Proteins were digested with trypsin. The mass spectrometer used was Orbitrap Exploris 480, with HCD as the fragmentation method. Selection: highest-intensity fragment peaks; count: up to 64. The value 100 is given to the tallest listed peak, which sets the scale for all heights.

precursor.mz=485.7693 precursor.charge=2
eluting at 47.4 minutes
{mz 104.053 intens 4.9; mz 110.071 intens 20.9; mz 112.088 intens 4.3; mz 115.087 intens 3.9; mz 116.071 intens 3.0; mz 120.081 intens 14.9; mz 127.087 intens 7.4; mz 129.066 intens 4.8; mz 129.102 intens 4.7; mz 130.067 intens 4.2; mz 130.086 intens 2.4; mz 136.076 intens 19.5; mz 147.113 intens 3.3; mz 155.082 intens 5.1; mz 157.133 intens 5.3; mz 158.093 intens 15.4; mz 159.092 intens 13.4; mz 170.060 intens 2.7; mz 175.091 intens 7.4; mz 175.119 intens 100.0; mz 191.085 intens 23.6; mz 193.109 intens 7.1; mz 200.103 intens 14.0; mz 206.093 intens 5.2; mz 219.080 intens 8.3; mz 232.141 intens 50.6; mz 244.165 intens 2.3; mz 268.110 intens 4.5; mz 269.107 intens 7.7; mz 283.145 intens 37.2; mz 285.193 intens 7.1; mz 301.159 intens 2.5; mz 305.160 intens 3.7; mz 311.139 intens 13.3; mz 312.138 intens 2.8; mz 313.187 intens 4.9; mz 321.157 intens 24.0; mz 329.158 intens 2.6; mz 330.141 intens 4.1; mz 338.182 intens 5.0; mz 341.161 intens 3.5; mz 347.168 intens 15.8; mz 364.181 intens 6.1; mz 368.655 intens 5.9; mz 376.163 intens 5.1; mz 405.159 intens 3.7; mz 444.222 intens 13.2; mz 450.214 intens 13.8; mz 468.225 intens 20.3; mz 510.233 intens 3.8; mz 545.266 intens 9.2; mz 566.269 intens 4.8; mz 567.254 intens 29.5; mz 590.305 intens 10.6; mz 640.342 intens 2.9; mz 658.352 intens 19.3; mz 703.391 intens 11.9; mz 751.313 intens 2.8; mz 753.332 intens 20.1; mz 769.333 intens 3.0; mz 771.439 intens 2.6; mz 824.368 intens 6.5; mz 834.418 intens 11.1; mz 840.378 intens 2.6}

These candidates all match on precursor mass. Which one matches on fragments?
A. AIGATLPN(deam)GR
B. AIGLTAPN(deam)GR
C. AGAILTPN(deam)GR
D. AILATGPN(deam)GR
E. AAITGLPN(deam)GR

Result: C, AGAILTPN(deam)GR.

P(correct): 99%
Assignments: 112.088 = imm. R-NH3, 129.066 = b2, 158.093 = y1-NH3, 175.119 = y1, 200.103 = b3, 232.141 = y2, 285.193 = a4, 313.187 = b4, 329.158 = y3-H2O, 330.141 = y3-NH3, 347.168 = y3, 444.222 = y4, 545.266 = y5, 640.342 = y6-H2O, 658.352 = y6, 771.439 = y7